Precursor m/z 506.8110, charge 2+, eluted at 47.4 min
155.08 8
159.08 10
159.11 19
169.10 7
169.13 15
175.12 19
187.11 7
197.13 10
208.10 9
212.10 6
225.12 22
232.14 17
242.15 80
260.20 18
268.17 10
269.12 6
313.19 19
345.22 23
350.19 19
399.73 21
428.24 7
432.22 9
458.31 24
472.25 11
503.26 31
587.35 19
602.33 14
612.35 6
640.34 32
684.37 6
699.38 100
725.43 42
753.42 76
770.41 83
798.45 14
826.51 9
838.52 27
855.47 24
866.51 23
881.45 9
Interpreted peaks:
  753.42 b(7)+
  725.43 a(7)+
  640.34 b(6)+
  838.52 a(8)+
  866.51 b(8)+
  159.11 a(2)+
  260.20 y(2)+
  472.25 b(4)+
  826.51 y(7)+
  169.10 b(2)-H2O+
  187.11 b(2)+
  612.35 a(6)+
Ranked matches:
1. SVERPAIIK (very strong)
Modified residues: none
Molecular formula: C45H81N13O13
Monoisotopic mass: 1011.6077 Da
Order not shown by the fragments: S1-V2, E3-R4, P5-A6
Likely interfering peptide: LQAPVAAEGR (2+, m/z 506.28): y(1)+ 175.12, y(2)+ 232.14, b(2)+ 242.15, b(3)+ 313.19, y(4)+ 432.22, y(5)+ 503.26, y(6)+ 602.33, y(7)+ 699.38, y(8)+ 770.41

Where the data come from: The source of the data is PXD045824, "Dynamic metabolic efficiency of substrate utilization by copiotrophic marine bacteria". The study covers Alteromonas macleodii and Ruegeria pomeroyi DSS-3. Conditions of this sample: strain: DSS-3; material: cells; medium: acetate. Enzymatic digestion was performed using trypsin. For these measurements the instrument was Orbitrap Fusion.